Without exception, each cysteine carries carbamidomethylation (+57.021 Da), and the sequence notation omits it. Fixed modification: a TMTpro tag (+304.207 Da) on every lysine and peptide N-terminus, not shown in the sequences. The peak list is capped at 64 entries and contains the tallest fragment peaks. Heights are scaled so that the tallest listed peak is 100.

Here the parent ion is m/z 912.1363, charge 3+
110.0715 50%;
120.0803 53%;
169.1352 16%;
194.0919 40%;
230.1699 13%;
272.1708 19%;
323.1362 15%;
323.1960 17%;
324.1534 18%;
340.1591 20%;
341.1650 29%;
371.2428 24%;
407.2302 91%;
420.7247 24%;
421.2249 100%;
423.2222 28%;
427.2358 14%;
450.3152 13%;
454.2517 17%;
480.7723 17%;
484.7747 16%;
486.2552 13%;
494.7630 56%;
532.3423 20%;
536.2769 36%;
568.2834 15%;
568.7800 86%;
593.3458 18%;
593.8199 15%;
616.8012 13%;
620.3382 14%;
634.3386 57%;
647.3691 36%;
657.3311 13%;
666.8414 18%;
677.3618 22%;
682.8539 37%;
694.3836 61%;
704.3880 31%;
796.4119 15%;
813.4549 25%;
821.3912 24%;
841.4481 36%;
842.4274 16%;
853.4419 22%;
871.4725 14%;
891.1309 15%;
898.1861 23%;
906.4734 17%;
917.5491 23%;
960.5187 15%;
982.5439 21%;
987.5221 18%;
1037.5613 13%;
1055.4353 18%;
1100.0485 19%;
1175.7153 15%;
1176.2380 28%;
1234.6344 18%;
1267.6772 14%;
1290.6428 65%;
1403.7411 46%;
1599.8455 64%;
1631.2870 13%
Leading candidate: LNDGHFM[Oxidation]PVLGFGTYAPPEVPR
Confidence in the match: 99%
Close rivals: none found
Modified residues: oxidation on M7
Formula: C120[13C]7H189N29[15N]2O34S
Theoretical neutral mass: 2733.3909 Da
Precursor mass error: -1.4 ppm
Share of listed intensity explained: 48%
Bond coverage: 13 of 21
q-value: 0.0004
Labelled peaks: 110.0715 is H immonium, 120.0803 is F immonium, 272.1708 is y2, 324.1534 is internal-PPE, 371.2428 is y3, 421.2249 is b5++, 423.2222 is internal-PPEV, 486.2552 is b6-NH3++, 494.7630 is b6++, 532.3423 is b2, 568.2834 is b7++, 616.8012 is b8++, 647.3691 is b3, 657.3311 is b9-H2O++, 677.3618 is y6-NH3, 694.3836 is y6, 704.3880 is b4, 813.4549 is a5, 841.4481 is b5, 853.4419 is b13++, 906.4734 is parent-NH3+++, 1267.6772 is b9-CH4SO, 1290.6428 is y12, 1403.7411 is y13, 1599.8455 is y15

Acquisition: Sampled organism(s): Homo sapiens. Recorded for this sample: run type: fraction series; material: spinal cord tissue; extract: high-pH reversed-phase peptide fraction; fraction: 05. Proteins were subjected to digestion with trypsin. Instrument: Orbitrap Astral, HCD.